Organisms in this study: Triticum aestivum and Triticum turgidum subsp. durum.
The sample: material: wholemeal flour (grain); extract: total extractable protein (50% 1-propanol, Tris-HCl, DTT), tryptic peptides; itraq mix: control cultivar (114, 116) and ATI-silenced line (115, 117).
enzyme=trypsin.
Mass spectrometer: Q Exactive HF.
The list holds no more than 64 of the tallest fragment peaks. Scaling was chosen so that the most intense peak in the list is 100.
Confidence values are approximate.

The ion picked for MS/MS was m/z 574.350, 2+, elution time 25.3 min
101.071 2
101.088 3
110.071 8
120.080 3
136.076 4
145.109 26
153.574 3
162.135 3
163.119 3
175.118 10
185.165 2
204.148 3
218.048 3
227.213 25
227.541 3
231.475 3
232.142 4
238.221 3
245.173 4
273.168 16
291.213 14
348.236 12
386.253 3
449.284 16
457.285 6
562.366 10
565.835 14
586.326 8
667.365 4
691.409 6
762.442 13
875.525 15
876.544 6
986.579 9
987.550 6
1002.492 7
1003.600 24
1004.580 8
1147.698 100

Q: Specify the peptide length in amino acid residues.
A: Peptide length = 8 residues.

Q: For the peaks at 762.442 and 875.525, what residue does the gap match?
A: They sit 113.083 apart, and that matches leucine or isoleucine (L/I) (residue mass 113.084).

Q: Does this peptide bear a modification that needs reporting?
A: Yes, modified as follows: an iTRAQ 4-plex tag on the N-terminus and an iTRAQ 4-plex tag on K8.

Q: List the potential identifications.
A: [+144.1021]-QLAELTGK[+144.1021] (0.99)

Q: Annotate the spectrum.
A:
* 101.07 = imm(Q)
* 145.11 = tag ion
* 245.17 = a1
* 273.17 = b1
* 291.21 = y1
* 348.24 = y2
* 386.25 = b2
* 449.28 = y3
* 457.29 = b3
* 562.37 = y4
* 565.84 = prec-NH3^2
* 586.33 = b4
* 691.41 = y5
* 762.44 = y6
* 875.53 = y7

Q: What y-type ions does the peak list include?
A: y1, y2, y3, y4, y5, y6 and y7.